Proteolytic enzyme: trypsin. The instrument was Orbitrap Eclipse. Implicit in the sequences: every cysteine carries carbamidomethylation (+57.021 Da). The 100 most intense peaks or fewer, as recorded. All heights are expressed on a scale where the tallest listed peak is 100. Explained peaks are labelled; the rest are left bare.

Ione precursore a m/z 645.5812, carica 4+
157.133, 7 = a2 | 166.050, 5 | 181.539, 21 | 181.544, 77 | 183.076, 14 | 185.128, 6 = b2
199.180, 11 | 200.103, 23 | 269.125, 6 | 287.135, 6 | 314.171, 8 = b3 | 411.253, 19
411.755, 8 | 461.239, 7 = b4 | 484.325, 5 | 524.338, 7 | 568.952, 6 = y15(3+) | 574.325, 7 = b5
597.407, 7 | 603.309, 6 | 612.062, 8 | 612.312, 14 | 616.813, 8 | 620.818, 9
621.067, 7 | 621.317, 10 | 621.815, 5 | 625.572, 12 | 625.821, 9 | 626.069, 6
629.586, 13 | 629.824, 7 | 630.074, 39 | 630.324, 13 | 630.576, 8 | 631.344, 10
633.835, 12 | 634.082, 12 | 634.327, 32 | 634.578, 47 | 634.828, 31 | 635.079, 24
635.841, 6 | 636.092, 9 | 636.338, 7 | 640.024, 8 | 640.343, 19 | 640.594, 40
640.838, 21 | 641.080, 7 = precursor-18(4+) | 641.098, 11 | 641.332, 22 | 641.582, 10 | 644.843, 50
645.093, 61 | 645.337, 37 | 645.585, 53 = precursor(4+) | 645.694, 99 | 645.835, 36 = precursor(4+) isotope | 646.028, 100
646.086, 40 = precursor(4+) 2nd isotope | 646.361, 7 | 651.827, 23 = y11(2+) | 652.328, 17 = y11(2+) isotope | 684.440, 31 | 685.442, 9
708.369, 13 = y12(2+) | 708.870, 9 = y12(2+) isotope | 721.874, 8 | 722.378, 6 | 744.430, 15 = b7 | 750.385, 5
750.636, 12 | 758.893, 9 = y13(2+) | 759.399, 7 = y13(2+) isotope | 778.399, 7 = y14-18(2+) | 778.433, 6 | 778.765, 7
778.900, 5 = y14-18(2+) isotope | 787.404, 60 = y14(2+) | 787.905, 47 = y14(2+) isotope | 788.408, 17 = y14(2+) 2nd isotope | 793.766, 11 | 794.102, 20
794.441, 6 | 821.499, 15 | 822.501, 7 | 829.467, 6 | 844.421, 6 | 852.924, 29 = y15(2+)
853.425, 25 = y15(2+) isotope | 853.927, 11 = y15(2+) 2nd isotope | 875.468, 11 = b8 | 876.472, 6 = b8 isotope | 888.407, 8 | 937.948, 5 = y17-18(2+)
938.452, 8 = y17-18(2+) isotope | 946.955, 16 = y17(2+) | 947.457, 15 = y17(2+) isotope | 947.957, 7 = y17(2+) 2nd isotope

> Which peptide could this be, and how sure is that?
LAEFIIGMMGTLCAPARDEEVKK, 0.99